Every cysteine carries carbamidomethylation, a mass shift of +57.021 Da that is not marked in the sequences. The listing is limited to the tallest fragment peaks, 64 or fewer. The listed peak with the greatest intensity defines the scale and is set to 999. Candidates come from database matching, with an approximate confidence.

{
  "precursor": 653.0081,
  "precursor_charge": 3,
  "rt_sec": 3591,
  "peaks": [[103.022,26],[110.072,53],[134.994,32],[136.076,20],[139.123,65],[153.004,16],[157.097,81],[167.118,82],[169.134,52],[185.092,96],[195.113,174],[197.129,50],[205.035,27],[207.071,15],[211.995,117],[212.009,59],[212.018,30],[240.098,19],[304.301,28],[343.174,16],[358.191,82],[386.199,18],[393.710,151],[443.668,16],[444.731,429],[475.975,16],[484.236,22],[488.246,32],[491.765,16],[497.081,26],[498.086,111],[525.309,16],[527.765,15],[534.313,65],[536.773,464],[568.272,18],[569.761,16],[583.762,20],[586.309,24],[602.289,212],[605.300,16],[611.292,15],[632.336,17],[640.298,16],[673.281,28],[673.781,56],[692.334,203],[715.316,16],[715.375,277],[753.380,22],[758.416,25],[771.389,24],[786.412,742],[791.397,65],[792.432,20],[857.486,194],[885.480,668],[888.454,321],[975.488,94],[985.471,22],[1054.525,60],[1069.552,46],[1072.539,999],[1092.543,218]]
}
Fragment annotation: int PS-28 (157.097); int VP-28 (169.134); int PS (185.092); int VP (197.129); b(3) (343.174); b(7)^2 (358.191); b(8)^2 (393.710); y(9)^2 (444.731); y(10)^2 (488.246); b(10)^2 (491.765); y(11)-18^2 (527.765); y(11)^2 (536.773); y(12)^2 (586.309); b(6) (602.289); y(6) (605.300); y(7) (692.334); b(7) (715.375); a(8) (758.416); b(8) (786.412); y(8) (791.397); a(9) (857.486); b(9) (885.480); y(9) (888.454); y(10) (975.488); y(11)-18 (1054.525); y(11) (1072.539)
Likeliest peptide: RAN[+0.9840]TSALAVPSPVSNSASAR, 99%
PTMs: deamidation on N3; Molecular formula: C80H137N27O30; Precursor error: +0.0 ppm; Intensity explained: 77%; Bond coverage: 10 of 19; Source protein: Laminin subunit beta-2 (LAMB2, P55268); Protein's organism: Homo sapiens; Measured neutral mass: 1956.002 Da; Stretches of unproven order: R1-N3, T4-A6, N15-R20

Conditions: Sample source (organism): Homo sapiens. The peptides come from proteins digested with trypsin. Note that fragmentation was by HCD.